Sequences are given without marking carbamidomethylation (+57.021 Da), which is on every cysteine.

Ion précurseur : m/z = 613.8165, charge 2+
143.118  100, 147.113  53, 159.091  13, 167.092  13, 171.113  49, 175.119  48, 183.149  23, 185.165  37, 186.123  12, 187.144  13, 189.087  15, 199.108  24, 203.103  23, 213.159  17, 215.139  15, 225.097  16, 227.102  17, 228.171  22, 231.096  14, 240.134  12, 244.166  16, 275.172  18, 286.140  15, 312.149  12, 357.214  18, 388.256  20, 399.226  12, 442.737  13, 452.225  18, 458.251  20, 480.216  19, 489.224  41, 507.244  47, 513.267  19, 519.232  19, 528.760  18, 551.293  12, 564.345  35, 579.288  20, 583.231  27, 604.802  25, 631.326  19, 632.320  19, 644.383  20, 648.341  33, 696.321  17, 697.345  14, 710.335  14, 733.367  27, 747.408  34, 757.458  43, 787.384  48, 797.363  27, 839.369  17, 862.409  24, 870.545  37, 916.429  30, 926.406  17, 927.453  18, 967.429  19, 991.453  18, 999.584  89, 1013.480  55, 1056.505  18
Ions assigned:
mz,ion
147.113,y1
388.256,y3
648.341,y5
747.408,y6
442.737,y7(2+)
1056.505,y9
528.760,y9(2+)
171.113,b2
286.140,b3
480.216,b5
579.288,b6
710.335,b7
839.369,b8
967.429,b9
143.118,a2
452.225,a5
551.293,a6
604.802,prec-H2O(2+)
Sequences that fit:
- GLDGHVMEQLK, 0.99
Mods: none | Formula: C52H87N15O17S | Theoretical neutral mass: 1225.6125 Da | Precursor mass error: +4.8 ppm | Matched intensity: 30% | Bonds covered: 9 of 10 | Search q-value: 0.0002 | Order taken from the database: G1-L2
Probably mixed in: VKELLQQLGAK, 2+, precursor 613.88. Ions: b2 228.171, y3 275.172, b3 357.214, y7 757.458, y8 870.545, y9 999.584

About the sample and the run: The biological source of the sample is Arabidopsis thaliana. Conditions of this sample: strain: Columbia-0; material: germinating seeds; genotype: wild type; extract: total protein, chloroform/methanol precipitation, tryptic digest. Proteins were proteolysed with trypsin. Instrument: Q Exactive HF; fragmentation: HCD.